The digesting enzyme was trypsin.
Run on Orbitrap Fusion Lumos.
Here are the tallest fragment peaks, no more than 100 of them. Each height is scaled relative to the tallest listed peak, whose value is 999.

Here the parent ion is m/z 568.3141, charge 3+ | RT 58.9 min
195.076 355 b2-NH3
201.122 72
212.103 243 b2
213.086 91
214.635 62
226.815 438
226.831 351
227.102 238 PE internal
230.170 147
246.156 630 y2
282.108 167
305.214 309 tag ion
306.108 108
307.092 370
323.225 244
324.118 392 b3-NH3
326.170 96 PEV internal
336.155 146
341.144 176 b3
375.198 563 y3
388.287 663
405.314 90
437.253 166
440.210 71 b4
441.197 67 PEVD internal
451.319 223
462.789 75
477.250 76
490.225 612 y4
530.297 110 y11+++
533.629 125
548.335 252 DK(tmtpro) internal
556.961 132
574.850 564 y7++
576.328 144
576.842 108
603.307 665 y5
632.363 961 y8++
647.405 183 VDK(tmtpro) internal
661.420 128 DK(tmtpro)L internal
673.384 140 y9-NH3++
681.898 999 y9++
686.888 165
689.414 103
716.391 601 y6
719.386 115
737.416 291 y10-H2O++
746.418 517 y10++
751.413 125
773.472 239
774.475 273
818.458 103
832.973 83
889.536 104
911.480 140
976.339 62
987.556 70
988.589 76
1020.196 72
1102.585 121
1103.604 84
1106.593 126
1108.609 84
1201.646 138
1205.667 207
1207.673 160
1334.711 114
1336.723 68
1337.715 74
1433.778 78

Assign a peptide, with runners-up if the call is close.
NPEVDK(tmtpro)LIDEAR
Reliability: almost certain
Other possibilities: none close